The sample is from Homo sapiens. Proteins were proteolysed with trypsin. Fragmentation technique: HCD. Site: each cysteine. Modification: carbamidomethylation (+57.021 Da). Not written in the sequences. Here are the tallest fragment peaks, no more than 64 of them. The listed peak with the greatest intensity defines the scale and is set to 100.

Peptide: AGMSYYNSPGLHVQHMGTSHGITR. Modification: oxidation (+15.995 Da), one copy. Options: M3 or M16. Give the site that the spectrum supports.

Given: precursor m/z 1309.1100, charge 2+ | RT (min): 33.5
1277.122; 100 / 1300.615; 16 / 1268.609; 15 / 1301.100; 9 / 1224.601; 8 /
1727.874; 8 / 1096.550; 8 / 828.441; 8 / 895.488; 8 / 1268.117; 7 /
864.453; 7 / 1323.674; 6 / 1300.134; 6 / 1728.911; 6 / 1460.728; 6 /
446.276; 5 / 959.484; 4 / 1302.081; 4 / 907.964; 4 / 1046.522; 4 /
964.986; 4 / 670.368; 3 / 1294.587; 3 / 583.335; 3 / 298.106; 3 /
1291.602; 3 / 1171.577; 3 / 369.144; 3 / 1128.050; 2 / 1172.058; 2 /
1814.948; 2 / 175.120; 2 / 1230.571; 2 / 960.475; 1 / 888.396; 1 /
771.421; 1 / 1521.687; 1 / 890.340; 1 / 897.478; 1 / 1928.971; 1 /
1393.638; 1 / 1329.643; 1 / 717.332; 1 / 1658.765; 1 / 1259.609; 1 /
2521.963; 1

The modification is assigned to M3: AGM(ox)SYYNSPGLHVQHMGTSHGITR. The signal assigned to y10 at 1096.550, y11 at 1224.601 and y16 at 1727.874 is compatible with M3 and not with M16.

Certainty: high, 99%
What each peak is:
y1 175.120
y4 446.276
y5 583.335
y6 670.368
y7 771.421
y8 828.441
y16++ 864.453
b8 890.340
y17++ 907.964
y9 959.484
y18++ 964.986
y19++ 1046.522
y10 1096.550
y20++ 1128.050
y21++ 1171.577
y11 1224.601
b12-CH4SO 1230.571
precursor-CH4SO++ 1277.122
precursor-NH3++ 1300.615
y12 1323.674
b13 1393.638
y13 1460.728
b14 1521.687
b15 1658.765
y16 1727.874
y17 1814.948
y18 1928.971